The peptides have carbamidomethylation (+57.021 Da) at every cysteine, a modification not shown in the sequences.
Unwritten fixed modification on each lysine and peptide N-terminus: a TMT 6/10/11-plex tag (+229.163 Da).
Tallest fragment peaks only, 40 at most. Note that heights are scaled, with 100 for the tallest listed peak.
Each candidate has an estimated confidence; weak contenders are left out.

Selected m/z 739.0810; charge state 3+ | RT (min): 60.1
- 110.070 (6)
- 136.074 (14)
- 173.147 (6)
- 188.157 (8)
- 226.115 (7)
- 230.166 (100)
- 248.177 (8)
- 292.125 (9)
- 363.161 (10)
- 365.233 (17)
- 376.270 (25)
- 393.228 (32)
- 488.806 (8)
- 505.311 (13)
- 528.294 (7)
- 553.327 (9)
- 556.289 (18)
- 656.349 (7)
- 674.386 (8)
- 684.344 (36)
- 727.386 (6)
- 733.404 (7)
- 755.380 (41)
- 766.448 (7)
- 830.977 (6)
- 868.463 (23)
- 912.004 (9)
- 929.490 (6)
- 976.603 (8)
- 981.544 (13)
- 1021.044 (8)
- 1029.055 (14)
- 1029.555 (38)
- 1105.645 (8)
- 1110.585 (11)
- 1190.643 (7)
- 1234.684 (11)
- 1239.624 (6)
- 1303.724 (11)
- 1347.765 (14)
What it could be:
#1 YYQAILEENKEK, 0.99
Modified residues: only the fixed ones
Calculated monoisotopic mass: 2214.2505 Da
Share of listed intensity explained: 79%
Bond coverage: 10 of 11
Taxon: Mus musculus
Measured neutral mass: 2214.221 Da
Ions assigned: 136.074 [imm Y], 230.166 [intact tag], 292.125 [int YQ], 363.161 [int YQA], 365.233 [a1], 376.270 [y1], 393.228 [b1], 488.806 [y4 2+], 505.311 [y2], 528.294 [a2], 553.327 [y5 2+], 556.289 [b2], 656.349 [a3], 674.386 [y7 2+], 684.344 [b3], 727.386 [a4], 733.404 [p-NH3 3+], 755.380 [b4], 766.448 [y9 2+], 868.463 [b5], 912.004 [y11 2+], 976.603 [y4], 981.544 [b6], 1105.645 [y5], 1110.585 [b7], 1234.684 [y6], 1239.624 [b8], 1347.765 [y7]

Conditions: This one is from Mus musculus. Proteins were cut into peptides with trypsin. Spectra were recorded on Orbitrap Exploris 240 using HCD fragmentation.